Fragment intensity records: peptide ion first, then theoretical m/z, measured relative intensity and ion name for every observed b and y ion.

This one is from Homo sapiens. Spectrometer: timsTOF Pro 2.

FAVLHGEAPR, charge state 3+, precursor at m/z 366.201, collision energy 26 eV
272.172 5 y(2)
333.670 29 y(6)++
343.209 71 y(3)
390.212 36 y(7)++
472.251 27 y(4)
529.273 100 y(5)
666.332 79 y(6)
779.416 5 y(7)

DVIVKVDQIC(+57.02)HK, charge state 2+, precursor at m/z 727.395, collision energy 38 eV
284.172 54 y(2)
328.187 53 b(3)
427.255 62 b(4)
654.419 16 b(6)
685.345 52 y(5)
800.372 26 y(6)
899.440 25 y(7)
1010.588 100 b(9)
1027.535 48 y(8)
1126.604 17 y(9)
1239.688 44 y(10)

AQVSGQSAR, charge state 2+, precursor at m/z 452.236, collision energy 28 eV
333.188 55 y(3)
443.225 88 b(5)
461.247 100 y(4)
518.268 88 y(5)
605.300 57 y(6)
704.369 63 y(7)

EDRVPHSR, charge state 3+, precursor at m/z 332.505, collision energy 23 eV
262.151 83 y(2)
399.210 87 y(3)
401.178 100 b(3)
496.263 56 y(4)
500.246 46 b(4)
595.331 34 y(5)
597.299 17 b(5)

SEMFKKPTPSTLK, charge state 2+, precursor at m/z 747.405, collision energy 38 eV
348.122 44 b(3)
545.329 63 y(5)
646.377 16 y(6)
743.430 100 y(7)
751.381 16 b(6)